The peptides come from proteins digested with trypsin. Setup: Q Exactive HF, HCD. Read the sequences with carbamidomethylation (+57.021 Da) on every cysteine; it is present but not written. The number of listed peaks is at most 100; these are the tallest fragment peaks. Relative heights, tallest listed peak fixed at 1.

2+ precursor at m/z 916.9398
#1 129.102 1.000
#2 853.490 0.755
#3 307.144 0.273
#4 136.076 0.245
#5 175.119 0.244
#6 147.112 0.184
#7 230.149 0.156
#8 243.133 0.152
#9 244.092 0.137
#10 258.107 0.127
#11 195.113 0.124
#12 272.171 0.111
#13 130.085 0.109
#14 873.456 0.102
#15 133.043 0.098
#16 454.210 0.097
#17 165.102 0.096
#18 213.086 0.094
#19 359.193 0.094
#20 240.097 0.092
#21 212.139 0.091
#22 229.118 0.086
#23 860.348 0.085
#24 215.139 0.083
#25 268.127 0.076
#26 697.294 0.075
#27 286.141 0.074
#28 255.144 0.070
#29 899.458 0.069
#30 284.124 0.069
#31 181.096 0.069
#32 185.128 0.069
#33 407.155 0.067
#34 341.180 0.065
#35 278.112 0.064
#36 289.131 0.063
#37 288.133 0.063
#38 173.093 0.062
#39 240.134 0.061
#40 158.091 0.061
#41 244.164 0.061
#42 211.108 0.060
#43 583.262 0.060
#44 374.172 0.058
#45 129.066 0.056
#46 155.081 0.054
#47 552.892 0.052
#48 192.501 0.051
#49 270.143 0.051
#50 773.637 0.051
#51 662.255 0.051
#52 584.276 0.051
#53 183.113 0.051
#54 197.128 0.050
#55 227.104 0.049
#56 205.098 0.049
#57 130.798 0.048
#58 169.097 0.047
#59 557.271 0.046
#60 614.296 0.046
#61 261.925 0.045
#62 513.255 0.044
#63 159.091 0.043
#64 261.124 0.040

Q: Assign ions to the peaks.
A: 129.102: y1-18, 130.085: y1-17, 133.043: imm. C(cam), 136.076: imm. Y, 147.112: y1, 212.139: b2-18, 230.149: b2, 289.131: y2-18, 307.144: y2, 341.180: b3-18, 359.193: b3, 374.172: int MLE, 407.155: int YNE, 454.210: y3, 583.262: y4, 697.294: y5, 860.348: y6

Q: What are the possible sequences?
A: TKEQMLELYNEFCK
Confidence in the match: secure

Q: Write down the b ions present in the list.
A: b2 and b3.